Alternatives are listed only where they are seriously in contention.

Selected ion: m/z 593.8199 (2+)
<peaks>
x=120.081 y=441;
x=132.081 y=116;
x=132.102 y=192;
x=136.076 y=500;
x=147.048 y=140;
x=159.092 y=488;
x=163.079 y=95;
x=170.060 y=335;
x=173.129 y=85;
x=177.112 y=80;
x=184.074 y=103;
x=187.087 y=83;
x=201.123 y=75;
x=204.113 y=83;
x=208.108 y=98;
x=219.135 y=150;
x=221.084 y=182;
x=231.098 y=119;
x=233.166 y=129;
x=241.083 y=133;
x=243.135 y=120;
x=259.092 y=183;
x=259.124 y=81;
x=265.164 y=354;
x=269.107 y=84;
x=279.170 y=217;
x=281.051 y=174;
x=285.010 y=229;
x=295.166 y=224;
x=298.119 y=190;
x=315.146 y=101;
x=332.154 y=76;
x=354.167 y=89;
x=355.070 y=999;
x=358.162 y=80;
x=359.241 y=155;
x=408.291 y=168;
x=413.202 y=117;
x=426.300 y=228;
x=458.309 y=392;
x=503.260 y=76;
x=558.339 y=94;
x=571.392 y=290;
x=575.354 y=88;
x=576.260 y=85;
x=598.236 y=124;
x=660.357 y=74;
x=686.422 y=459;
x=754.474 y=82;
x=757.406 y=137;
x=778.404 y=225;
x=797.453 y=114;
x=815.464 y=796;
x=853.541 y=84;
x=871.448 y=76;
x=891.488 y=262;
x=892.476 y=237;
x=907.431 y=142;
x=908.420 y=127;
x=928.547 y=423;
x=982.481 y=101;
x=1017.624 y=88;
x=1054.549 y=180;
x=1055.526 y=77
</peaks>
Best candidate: EEIEDLVARL
Posterior probability: 0.99
Other possibilities: none
Error: +1.0 ppm
Bonds covered: 7 of 9
Taxon: Homo sapiens
Neutral mass: 1185.625 Da
Interpreted peaks:
132.102 → y1
231.098 → a2
241.083 → b2-H2O
259.092 → b2
354.167 → b3-H2O
358.162 → IED internal
359.241 → y3
458.309 → y4
571.392 → y5
598.236 → b5-H2O
686.422 → y6
797.453 → y7-H2O
815.464 → y7
928.547 → y8

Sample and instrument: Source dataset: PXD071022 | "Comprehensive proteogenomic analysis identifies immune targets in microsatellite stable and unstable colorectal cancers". Source species: Homo sapiens. No protease was added before measurement. Spectrometer: Orbitrap Ascend.